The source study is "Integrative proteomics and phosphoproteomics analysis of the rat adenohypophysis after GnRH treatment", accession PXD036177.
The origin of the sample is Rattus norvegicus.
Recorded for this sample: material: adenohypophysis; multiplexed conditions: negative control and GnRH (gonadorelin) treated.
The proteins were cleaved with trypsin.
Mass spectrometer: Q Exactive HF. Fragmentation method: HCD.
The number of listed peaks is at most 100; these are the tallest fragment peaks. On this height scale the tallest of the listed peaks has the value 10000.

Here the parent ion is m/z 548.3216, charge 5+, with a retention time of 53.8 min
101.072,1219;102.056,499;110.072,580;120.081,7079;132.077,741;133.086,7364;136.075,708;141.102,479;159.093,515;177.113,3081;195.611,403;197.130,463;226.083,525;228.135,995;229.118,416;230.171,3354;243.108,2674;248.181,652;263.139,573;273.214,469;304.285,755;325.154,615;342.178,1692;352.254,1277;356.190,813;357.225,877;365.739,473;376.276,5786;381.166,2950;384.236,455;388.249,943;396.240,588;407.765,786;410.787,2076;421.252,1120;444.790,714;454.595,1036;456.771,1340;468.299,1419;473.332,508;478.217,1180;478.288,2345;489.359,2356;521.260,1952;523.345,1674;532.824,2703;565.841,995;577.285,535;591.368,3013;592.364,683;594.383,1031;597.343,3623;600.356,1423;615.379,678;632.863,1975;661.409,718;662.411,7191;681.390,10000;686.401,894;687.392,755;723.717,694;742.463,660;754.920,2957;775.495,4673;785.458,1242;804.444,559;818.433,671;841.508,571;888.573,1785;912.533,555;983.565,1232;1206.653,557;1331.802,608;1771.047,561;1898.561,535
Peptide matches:
- [+229.1629]-TFLALINQVFPAEEDSK[+229.1629]K[+229.1629]: near certain
Modified residues: a TMT 6/10/11-plex tag on the N-terminus, a TMT 6/10/11-plex tag on K17 and a TMT 6/10/11-plex tag on K18 | Elemental formula: C118[13C]12H208N25[15N]3O35 | Calculated mass: 2736.5671 Da | Precursor error: +1.7 ppm | Bond coverage: 14 of 17 | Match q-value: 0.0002 | Protein's organism: Rattus norvegicus
Labelled peaks: {"y8^2+": 681.39, "b4": 662.41, "imm F": 120.08, "y1": 376.28, "b5": 775.50, "y6^2+": 597.34, "tag ion": 230.17, "b3": 591.37, "y9^2+": 754.92, "y5^2+": 532.82, "NQ internal": 243.11, "b2": 478.29, "y3^2+": 410.79, "y7^2+": 632.86, "b6": 888.57, "NQV internal": 342.18, "y4^2+": 468.30, "imm Q": 101.07, "y8^3+": 454.60, "IN internal": 228.14, "y10^2+": 804.44, "imm E": 102.06}